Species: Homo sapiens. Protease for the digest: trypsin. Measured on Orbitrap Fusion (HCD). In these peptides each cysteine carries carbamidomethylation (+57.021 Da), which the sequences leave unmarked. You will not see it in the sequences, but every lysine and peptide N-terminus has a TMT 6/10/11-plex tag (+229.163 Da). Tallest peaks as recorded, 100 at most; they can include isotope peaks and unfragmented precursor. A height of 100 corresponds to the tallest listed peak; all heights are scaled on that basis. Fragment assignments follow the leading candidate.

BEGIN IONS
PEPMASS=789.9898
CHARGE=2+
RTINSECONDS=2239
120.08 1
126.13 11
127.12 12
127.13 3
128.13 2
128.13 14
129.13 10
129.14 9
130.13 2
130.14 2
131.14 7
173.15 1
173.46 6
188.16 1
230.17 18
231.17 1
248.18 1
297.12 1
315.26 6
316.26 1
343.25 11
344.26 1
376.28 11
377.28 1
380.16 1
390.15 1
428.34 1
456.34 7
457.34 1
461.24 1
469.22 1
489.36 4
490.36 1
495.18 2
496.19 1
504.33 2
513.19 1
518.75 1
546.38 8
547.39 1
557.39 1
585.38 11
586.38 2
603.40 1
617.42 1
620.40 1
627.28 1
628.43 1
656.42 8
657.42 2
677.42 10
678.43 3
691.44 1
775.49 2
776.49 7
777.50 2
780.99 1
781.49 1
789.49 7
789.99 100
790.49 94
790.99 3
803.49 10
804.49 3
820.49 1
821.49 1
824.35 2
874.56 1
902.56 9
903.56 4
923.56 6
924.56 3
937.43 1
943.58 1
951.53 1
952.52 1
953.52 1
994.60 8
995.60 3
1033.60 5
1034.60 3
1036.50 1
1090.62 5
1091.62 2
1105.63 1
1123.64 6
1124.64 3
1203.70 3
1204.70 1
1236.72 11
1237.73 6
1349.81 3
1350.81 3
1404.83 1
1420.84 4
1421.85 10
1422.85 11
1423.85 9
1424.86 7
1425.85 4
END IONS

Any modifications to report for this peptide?
No, none.

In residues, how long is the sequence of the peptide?
Residues: 10.

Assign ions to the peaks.
120.08 imm(F), 126.13 reporter ion, 127.12 reporter ion, 127.13 reporter ion, 128.13 reporter ion, 128.13 reporter ion, 129.13 reporter ion, 129.14 reporter ion, 130.13 reporter ion, 130.14 reporter ion, 131.14 reporter ion, 230.17 tag ion, 231.17 tag ion 13C, 315.26 a1, 316.26 a1 13C, 343.25 b1, 344.26 b1 13C, 376.28 y1, 377.28 y1 13C, 428.34 a2, 456.34 b2, 457.34 b2 13C, 461.24 int. LEAF, 489.36 y2, 490.36 y2 13C, 546.38 y3, 547.39 y3 13C, 557.39 a3, 585.38 b3, 586.38 b3 13C, 628.43 a4, 656.42 b4, 657.42 b4 13C, 677.42 y4, 678.43 y4 13C, 775.49 a5, 776.49 y5, 777.50 y5 13C, 780.99 precursor-H2O²⁺, 781.49 precursor-H2O²⁺ 13C, 789.99 precursor²⁺, 790.49 precursor²⁺ 13C, 790.99 precursor²⁺ 13C2, 803.49 b5, 804.49 b5 13C, 874.56 a6, 902.56 b6, 903.56 b6 13C, 923.56 y6, 924.56 y6 13C, 994.60 y7, 995.60 y7 13C, 1033.60 b7, 1034.60 b7 13C, 1090.62 b8, 1091.62 b8 13C, 1105.63 y8-H2O, 1123.64 y8, 1124.64 y8 13C, 1203.70 b9, 1204.70 b9 13C, 1236.72 y9, 1237.73 y9 13C

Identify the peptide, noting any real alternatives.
{"ILEAFVMGLK": "almost certain"}

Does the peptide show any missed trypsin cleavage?
No missed cleavages.

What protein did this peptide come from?
Dynein regulatory complex protein 1 (DRC1, Q96MC2), residues 628 to 637.

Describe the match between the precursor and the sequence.
By calculation the m/z is 789.9883, which means an error of +1.9 ppm.

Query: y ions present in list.
y1, y2, y3, y4, y5, y6, y7, y8 and y9.